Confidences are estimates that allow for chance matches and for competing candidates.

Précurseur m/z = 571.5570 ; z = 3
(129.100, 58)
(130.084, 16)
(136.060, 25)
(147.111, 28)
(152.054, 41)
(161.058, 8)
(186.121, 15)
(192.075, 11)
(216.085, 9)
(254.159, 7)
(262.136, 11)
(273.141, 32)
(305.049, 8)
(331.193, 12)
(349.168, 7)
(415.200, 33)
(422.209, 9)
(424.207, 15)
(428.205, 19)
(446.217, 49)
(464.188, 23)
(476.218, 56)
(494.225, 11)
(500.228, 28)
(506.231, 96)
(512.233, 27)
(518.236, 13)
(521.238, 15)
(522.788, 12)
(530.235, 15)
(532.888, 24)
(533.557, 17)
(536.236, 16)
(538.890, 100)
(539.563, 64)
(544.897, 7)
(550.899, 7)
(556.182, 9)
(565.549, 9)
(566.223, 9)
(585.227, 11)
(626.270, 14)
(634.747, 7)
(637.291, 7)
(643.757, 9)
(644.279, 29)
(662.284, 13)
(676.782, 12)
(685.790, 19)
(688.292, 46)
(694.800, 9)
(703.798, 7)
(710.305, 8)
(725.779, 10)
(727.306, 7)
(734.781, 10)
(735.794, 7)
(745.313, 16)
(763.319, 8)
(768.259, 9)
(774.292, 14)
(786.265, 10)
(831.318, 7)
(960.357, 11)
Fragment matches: y1 +K at 147.111, y2 +D at 262.136, y3 +S at 349.168, y4 +P at 446.217, y8(2+) at 464.188, b6 at 786.265, y1-18 at 129.100, y1-17 at 130.084, y4-18 at 428.205, y6-98 at 644.279, y8-98(2+) at 415.200, y10-98(2+) at 521.238, b4-98 at 476.218, b4-18 at 556.182, b6-98 at 688.292, b6-18 at 768.259, b7-98 at 745.313, b10-98(2+) at 585.227, b13-98(2+) at 734.781, parent-98(3+) at 538.890, parent-18(3+) at 565.549
Top candidate: RSYS[+79.9663]PDGKES[+79.9663]PSDK
Probability: 75%
Runners-up: RS[+79.9663]YSPDGKES[+79.9663]PSDK [20%]
From protein: Matrin-3 (MATR3, P43243)
Protein's organism: Homo sapiens
Measured neutral mass: 1711.649 Da

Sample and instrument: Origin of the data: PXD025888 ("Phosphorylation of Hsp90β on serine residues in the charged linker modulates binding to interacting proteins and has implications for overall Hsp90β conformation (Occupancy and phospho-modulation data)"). Taxonomy: Homo sapiens. MS instrument: Orbitrap Fusion.